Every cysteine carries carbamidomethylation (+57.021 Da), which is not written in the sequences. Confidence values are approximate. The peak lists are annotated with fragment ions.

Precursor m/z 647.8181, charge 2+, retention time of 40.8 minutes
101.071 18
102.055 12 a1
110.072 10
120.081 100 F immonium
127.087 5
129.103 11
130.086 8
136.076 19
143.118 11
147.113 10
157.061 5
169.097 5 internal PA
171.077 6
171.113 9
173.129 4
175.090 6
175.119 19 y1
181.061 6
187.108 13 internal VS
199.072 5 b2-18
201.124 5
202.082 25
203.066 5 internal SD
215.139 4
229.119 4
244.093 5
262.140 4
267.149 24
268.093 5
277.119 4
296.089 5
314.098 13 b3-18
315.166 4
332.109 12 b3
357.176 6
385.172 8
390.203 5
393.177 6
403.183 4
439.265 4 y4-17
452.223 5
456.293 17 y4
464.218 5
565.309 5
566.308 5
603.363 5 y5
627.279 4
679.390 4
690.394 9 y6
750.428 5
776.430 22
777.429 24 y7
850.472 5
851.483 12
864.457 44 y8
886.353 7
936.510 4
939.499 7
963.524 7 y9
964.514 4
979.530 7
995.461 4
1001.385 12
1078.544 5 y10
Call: ESDVSSSFPALR (confidence 0.99)
PTMs: none | Precursor mass error: +1.2 ppm | Intensity explained: 45% | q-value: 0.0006 | Order taken from the database: E1-S2, P9-L11

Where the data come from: The proteins were cleaved with trypsin. How were the ions fragmented? By HCD.